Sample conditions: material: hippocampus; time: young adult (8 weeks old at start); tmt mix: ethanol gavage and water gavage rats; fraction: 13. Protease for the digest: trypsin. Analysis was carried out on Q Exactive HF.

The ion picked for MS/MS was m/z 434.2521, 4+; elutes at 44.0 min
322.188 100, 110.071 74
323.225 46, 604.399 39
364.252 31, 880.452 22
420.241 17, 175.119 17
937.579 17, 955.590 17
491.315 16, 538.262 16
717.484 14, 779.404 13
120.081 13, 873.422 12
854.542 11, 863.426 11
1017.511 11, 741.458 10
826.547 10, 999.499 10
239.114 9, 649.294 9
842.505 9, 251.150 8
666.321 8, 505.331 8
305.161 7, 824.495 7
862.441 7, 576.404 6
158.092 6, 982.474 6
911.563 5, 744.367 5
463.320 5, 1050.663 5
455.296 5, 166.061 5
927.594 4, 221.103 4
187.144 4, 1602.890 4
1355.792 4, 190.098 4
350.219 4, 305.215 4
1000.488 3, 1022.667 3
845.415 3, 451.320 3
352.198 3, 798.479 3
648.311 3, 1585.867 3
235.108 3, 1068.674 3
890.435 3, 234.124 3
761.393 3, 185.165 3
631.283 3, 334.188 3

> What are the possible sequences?
(tmtpro)-ISVIHTLQTDFR - high

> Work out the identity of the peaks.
{"322.188": "y2", "110.071": "imm(H)", "604.399": "b3", "880.452": "y7", "175.119": "y1", "937.579": "b6-H2O", "955.590": "b6", "538.262": "y4", "717.484": "b4", "779.404": "y6", "120.081": "imm(F)", "854.542": "b5", "863.426": "y7-NH3", "1017.511": "y8", "826.547": "a5", "999.499": "y8-H2O", "239.114": "int HT", "649.294": "y5-NH3", "251.150": "int IH", "666.321": "y5", "505.331": "b2", "305.161": "y2-NH3", "862.441": "y7-H2O", "576.404": "a3", "158.092": "y1-NH3", "1050.663": "b7-H2O", "927.594": "a6", "221.103": "int HT-H2O", "350.219": "int VIH", "305.215": "tag ion", "1000.488": "y8-NH3", "352.198": "int IHT", "648.311": "y5-H2O", "1068.674": "b7", "761.393": "y6-H2O", "334.188": "int IHT-H2O"}

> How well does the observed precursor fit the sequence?
The deviation from the calculated m/z of 434.2522 is -0.2 ppm.

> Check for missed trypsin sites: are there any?
No site was missed.

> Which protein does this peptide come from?
SPRY domain-containing protein 4 (Spryd4, Q4FZT8), residues 170 to 181.

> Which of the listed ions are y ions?
y1, y2, y4, y5, y6, y7 and y8.